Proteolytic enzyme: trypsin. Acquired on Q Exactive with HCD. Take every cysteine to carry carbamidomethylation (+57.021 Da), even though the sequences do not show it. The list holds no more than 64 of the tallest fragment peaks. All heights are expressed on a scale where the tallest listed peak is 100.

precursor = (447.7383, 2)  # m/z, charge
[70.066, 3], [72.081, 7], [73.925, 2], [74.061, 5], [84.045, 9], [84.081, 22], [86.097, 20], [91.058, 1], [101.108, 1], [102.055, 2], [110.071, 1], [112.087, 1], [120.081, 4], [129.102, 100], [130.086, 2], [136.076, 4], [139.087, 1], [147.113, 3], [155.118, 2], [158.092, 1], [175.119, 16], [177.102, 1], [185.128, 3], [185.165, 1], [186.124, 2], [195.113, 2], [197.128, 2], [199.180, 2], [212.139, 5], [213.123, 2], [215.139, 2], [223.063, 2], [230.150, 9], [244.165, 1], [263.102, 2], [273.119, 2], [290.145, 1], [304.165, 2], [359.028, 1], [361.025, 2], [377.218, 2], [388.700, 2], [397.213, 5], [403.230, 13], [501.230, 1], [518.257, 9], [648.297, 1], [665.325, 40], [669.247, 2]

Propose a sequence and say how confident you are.
TKFDLDR (prob. 0.99)

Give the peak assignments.
y5	665.33
imm. K-NH3	84.08
imm. L/I	86.10
y1	175.12
y3	403.23
y4	518.26
b2	230.15
a1	74.06
y6(2+)	397.21
b2-H2O	212.14
imm. F	120.08
y2-NH3	273.12
y6-NH3(2+)	388.70
b3	377.22
internal FD	263.10
b2-NH3	213.12
y1-NH3	158.09
imm. K	101.11
y2	290.15
y4-NH3	501.23
imm. R-NH3	112.09
y5-NH3	648.30

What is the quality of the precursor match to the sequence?
Against the calculated m/z of 447.7376, the error is +1.5 ppm.